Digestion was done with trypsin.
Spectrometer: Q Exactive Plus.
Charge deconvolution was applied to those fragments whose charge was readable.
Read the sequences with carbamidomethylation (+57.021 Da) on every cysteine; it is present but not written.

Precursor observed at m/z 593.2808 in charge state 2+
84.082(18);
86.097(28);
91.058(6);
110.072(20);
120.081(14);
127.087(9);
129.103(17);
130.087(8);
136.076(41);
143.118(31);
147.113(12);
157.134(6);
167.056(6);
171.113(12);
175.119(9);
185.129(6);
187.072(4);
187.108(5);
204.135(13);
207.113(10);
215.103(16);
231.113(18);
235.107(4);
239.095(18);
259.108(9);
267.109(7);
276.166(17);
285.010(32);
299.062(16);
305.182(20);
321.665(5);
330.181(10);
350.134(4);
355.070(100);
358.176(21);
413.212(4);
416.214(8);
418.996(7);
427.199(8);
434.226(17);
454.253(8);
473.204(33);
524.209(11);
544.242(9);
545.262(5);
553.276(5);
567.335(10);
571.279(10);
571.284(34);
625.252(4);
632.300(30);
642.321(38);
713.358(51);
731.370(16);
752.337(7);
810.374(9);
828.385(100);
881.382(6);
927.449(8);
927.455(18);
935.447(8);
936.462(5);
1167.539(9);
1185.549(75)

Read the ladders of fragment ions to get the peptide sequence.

From precursor m/z 593.2808 and charge 2+, the neutral mass comes to 1184.547 Da.

Reading from the C-terminal end, the y series starts at water plus a proton (19.018):
y1 147.113: +128.095 = K
y2 204.135: +57.022 = G
y3 305.182: +101.047 = T
y4 434.226: +129.044 = E
y5 571.284: +137.058 = H
y6 642.321: +71.037 = A
y7 713.358: +71.037 = A
y8 828.385: +115.027 = D
y9 927.455: +99.070 = V
MH+ minus the last y ion: 258.10 = a mass that would fit E + E

b ladder as read from the N-terminus, with a proton (1.007) as the base:
b2 259.108: +258.101 = a mass that would fit E + E
b3 358.176: +99.068 = V
b4 473.204: +115.028 = D
b5 544.242: +71.038 = A
b7 752.337: +208.095 = a mass that would fit A + H
b8 881.382: +129.045 = E
What remains between the final b ion and the whole peptide (MH+, less water)? 286.16 = a gap (residues unknown)

Result: [258.101]VDAAHETGK, incomplete where a mass is shown.

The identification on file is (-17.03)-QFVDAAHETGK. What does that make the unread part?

Gap 258.101 -> (-17.03)-QF (258.100)
Its calculated mass is 1184.546 Da, and the precursor gives 1184.547.

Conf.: firm
Ions assigned:
ion	m/z
y8+	828.385
prec+	1185.549
y7+	713.358
y6+	642.321
y5+	571.284
b4+	473.204
b3+	358.176
y3+	305.182
imm H	110.072
a2+	231.113
y9+	927.455
imm K-NH3	84.082
y1-H2O+	129.103
y4+	434.226
internal-VD	215.103
imm F	120.081
y2+	204.135
y1+	147.113
a3+	330.181
b5+	544.242
y8-H2O+	810.374
b2+	259.108
y4-H2O+	416.214
y1-NH3+	130.087
b7+	752.337
internal-HE	267.109
b8+	881.382
y5-H2O+	553.276
y2-NH3+	187.108
y6++	321.665
internal-DA	187.072